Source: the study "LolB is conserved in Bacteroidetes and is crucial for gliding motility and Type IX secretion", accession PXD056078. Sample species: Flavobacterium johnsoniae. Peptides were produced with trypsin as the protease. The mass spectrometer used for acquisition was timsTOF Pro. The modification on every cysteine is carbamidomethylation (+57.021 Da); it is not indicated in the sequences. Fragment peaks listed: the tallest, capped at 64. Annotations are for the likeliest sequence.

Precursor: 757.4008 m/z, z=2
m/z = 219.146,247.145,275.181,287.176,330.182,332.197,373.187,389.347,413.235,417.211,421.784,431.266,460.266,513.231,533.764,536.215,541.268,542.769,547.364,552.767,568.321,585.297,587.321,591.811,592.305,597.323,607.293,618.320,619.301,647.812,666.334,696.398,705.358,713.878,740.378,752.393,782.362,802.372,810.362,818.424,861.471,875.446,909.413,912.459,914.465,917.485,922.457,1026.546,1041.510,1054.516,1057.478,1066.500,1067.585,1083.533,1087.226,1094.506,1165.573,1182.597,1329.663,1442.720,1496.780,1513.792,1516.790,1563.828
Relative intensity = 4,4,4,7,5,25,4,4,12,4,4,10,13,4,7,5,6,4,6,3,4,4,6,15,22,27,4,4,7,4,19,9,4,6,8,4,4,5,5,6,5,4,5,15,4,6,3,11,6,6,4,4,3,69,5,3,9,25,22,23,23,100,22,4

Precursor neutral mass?
1512.787 Da, where the mass equals 2 times (m/z − 1.00728).

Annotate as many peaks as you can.
460.266,y3
597.323,y4
696.398,y5
912.459,y7
1083.533,y9
1182.597,y10
591.811,y10(2+)
1329.663,y11
332.197,b3
431.266,b4
917.485,b9
1054.516,b10
1066.500,y9-NH3
533.764,y9-NH3(2+)
1165.573,y10-NH3
585.297,b6-NH3
1513.792,parent

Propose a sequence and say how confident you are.
ALFVGNSEVHWVR
Confidence in the match: 99%

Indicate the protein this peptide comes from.
tRNA-specific 2-thiouridylase MnmA (mnmA, A5FHA9), residues 316 to 328.

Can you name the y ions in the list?
y3, y4, y5, y7, y9, y10 and y11.

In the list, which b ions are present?
b3, b4, b9 and b10.